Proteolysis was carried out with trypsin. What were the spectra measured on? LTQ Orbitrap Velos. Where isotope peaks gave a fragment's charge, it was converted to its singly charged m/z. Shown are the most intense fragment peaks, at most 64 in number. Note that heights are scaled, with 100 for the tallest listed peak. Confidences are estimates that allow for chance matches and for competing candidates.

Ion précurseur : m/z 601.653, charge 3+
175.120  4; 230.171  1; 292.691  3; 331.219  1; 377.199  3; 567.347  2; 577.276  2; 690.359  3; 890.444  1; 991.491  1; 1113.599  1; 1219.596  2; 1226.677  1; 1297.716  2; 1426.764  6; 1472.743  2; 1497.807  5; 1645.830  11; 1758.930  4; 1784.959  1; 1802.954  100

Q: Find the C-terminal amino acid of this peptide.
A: R, that is, arginine.

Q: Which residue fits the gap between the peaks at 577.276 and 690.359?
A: Observed 113.083, residue mass 113.084, matched to leucine or isoleucine (L/I).

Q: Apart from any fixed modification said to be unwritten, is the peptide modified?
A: Yes. The peptide carries the following: a TMT 6/10/11-plex tag on the N-terminus.

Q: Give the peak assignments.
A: {"y1+": 175.120, "y3+": 377.199, "y5+": 577.276, "y6+": 690.359, "y8+": 890.444, "y9+": 991.491, "y11+": 1219.596, "y13+": 1472.743, "b1+": 331.219, "b3++": 292.691, "b8+": 1113.599, "b9+": 1226.677, "b10+": 1297.716, "b11+": 1426.764, "b12+": 1497.807, "b3-NH3+": 567.347, "prec+": 1802.954, "whole tag": 230.171}

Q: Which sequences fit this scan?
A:
1) [TMT6plex]-TPRPMTAELAEAMR [99%]

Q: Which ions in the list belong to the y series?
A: y1, y3, y5, y6, y8, y9, y11 and y13.

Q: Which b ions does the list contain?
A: b1, b3, b8, b9, b10, b11 and b12.

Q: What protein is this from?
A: Contactin-associated protein 1 (Cntnap1, O54991), residues 1228 to 1241.